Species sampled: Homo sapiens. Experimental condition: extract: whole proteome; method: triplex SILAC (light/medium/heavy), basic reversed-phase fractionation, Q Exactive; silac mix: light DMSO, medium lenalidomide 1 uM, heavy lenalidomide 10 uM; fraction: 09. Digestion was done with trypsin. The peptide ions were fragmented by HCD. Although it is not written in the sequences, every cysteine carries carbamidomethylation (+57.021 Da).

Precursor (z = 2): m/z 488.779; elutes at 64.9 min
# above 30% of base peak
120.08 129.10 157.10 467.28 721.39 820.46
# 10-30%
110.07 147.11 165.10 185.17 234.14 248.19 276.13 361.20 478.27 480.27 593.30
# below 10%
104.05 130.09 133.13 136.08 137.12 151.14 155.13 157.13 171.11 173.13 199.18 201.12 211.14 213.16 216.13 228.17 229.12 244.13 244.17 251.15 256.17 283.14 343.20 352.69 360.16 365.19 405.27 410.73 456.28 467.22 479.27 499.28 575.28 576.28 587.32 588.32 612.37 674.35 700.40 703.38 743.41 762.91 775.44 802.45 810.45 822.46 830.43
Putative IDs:
#1 [+43.0058]-IVKDLMSK, 99%
Modified residues: carbamylation on the N-terminus; Elemental formula: C42H77N11O13S; Species: Homo sapiens
Fragment assignments: 104.05 M immonium, 129.10 a(1), 130.09 y(1)-NH3, 147.11 y(1), 157.10 b(1), 201.12 int. DL-CO, 216.13 y(2)-H2O, 228.17 a(2), 229.12 int. DL, 234.14 y(2), 244.13 int. KD, 256.17 b(2), 343.20 int. VKD, 352.69 y(6)-NH3++, 360.16 int. DLM, 361.20 y(6)++, 365.19 y(3), 410.73 y(7)++, 456.28 int. VKDL, 478.27 y(4), 480.27 precursor-NH3++, 499.28 b(4), 575.28 y(5)-H2O, 576.28 y(5)-NH3, 593.30 y(5), 612.37 b(5), 703.38 y(6)-H2O, 721.39 y(6), 743.41 b(6), 802.45 y(7)-H2O, 820.46 y(7), 830.43 b(7)